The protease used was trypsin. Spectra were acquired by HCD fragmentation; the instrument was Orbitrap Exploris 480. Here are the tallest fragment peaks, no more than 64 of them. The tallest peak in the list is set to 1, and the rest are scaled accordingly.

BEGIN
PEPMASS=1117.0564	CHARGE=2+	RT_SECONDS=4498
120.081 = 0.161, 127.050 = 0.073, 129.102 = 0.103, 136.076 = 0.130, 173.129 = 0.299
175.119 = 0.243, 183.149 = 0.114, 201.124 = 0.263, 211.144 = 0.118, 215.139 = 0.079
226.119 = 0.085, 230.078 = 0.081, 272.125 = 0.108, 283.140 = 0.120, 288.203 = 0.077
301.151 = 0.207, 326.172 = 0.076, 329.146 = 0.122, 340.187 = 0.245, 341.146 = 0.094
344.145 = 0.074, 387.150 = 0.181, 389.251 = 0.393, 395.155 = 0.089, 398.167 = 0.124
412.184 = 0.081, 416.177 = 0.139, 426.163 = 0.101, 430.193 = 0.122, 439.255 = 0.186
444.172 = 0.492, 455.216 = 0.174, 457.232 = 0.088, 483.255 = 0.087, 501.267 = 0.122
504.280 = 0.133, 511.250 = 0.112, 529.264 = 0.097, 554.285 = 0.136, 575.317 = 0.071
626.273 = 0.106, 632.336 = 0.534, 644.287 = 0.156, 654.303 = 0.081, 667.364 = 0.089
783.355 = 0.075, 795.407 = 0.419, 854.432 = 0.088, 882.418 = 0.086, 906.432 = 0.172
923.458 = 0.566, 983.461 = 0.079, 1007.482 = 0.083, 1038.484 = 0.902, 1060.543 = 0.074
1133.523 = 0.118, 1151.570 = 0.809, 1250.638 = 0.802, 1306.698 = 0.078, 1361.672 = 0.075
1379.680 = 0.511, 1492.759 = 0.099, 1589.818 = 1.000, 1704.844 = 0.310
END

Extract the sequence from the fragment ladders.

For precursor m/z 1117.0564 and charge 2+: neutral mass 2232.098 Da.

y ladder (C-terminus first), start = water + proton (19.018):
y1 175.119: +156.101 = R
y2 288.203: +113.084 = L/I
y3 389.251: +101.048 = T
y4 504.280: +115.029 = D
y5 575.317: +71.037 = A
y6 632.336: +57.019 = G
y7 795.407: +163.071 = Y
y8 923.458: +128.051 = Q
y9 1038.484: +115.026 = D
y10 1151.570: +113.086 = L/I
y11 1250.638: +99.068 = V
y12 1379.680: +129.042 = E
y13 1492.759: +113.079 = L/I
y14 1589.818: +97.059 = P
y15 1704.844: +115.026 = D
Step from the last y ion to MH+: 528.26 = a gap of unknown composition

b ladder, read from the N-terminal end, beginning with a proton (1.007):
b2 201.124: +200.117 = a mass that would fit L/I + S, or T + V
b? 430.193: +229.069 = a mass that would fit D + N
b? 529.264: +99.071 = V
b? 644.287: +115.023 = D
b? 854.432: +210.145 = a mass that would fit L/I + P
b? 983.461: +129.029 = E

Result: {200.117}{229.069}VDPLEVLDQYGADTLR, incomplete where a mass is shown. I and L are not distinguished.

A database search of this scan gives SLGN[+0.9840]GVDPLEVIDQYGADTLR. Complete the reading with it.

- SL: calculated 200.116, observed 200.117
- GN[+0.9840]G: calculated 229.070, observed 229.069
Peptide mass: 2232.091 Da (calculated).

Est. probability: 95%
What each peak is:
* 1589.818 = y14
* 1038.484 = y9
* 1151.570 = y10
* 1250.638 = y11
* 923.458 = y8
* 632.336 = y6
* 1379.680 = y12
* 795.407 = y7
* 389.251 = y3
* 1704.844 = y15
* 173.129 = a2
* 201.124 = b2
* 340.187 = int. PLE
* 175.119 = y1
* 439.255 = int. PLEV
* 387.150 = int. N[+0.9840]GVD
* 455.216 = int. DPLE
* 906.432 = y8-NH3
* 644.287 = b7
* 504.280 = y4
* 136.076 = Y immonium
* 501.267 = a6
* 329.146 = int. GN[+0.9840]GV
* 430.193 = b5
* 211.144 = int. PL
* 183.149 = int. PL-CO
* 511.250 = b6-H2O
* 272.125 = int. N[+0.9840]GV
* 626.273 = b7-H2O
* 1492.759 = y13
* 529.264 = b6
* 667.364 = int. PLEVID
* 854.432 = b9
* 457.232 = int. EVID
* 230.078 = int. GN[+0.9840]G
* 412.184 = b5-H2O
* 983.461 = b10
* 215.139 = int. TL
* 288.203 = y2
* 326.172 = int. DPL
* 1361.672 = y12-H2O
* 575.317 = y5